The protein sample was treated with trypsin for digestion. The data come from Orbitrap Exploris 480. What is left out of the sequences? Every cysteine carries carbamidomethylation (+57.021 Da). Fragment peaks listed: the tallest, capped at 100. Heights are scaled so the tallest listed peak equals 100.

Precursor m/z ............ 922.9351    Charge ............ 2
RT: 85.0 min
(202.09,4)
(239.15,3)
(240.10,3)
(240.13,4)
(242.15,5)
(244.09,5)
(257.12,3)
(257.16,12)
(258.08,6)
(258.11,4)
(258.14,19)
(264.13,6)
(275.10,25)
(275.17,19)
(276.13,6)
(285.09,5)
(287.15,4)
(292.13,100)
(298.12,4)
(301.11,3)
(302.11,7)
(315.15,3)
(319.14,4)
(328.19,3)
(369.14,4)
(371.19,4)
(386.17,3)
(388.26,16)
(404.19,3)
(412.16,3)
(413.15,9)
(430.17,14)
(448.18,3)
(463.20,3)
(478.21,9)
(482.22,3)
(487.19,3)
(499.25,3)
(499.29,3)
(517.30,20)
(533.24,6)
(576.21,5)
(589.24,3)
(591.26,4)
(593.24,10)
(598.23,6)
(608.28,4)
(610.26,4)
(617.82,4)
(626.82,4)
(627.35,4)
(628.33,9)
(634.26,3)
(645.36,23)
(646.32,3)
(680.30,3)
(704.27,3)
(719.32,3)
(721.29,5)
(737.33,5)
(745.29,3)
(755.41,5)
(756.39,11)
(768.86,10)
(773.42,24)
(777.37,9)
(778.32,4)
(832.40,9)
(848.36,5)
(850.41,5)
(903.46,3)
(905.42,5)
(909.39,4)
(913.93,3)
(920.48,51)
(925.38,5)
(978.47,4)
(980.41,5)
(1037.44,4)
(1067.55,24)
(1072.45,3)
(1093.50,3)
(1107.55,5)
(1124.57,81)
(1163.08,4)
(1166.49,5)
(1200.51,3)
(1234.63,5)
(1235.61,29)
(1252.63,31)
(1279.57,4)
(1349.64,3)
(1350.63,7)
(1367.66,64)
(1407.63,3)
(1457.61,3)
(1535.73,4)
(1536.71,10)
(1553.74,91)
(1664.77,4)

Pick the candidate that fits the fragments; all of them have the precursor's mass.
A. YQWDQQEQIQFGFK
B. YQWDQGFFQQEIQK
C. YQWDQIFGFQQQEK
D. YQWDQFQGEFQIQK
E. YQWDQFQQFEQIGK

Answer: B (YQWDQGFFQQEIQK). Totals of matched b and y ions: 10 for A, 22 for B, 10 for C, 13 for D and 10 for E.

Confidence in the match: 0.99
Peak labels: y2 (275.17); y3 (388.26); y4 (517.30); y5 (645.36); y6 (773.42); y7 (920.48); y8 (1067.55); y9 (1124.57); y10 (1252.63); y10^2 (626.82); y11 (1367.66); y12 (1553.74); y12^2 (777.37); b2 (292.13); b3 (478.21); b4 (593.24); b5 (721.29); b6 (778.32); b7 (925.38); b8 (1072.45); b9 (1200.51); b11 (1457.61); y2-H2O (257.16); y2-NH3 (258.14); y4-H2O (499.29); y5-NH3 (628.33); y6-H2O (755.41); y6-NH3 (756.39); y7-NH3 (903.46); y9-NH3 (1107.55); y10-H2O (1234.63); y10-NH3 (1235.61); y10-H2O^2 (617.82); y11-H2O (1349.64); y11-NH3 (1350.63); y12-H2O (1535.73); y12-NH3 (1536.71); y12-NH3^2 (768.86); y13-NH3 (1664.77); y13-H2O^2 (832.40); b2-NH3 (275.10); b4-NH3 (576.21); b5-NH3 (704.27); a2 (264.13); precursor-H2O^2 (913.93); internal QE-H2O (240.10); internal IQ (242.15); internal DQ (244.09); internal QQ (257.12); internal QE (258.11); internal FQ (276.13); internal QW-CO (287.15); internal DQG (301.11); internal WD (302.11); internal QW (315.15); internal QEI (371.19); internal QQE (386.17); internal FQQ (404.19); internal QWD (430.17); internal DQGF (448.18); internal WDQG (487.19); internal QQEI (499.25); internal FQQE (533.24)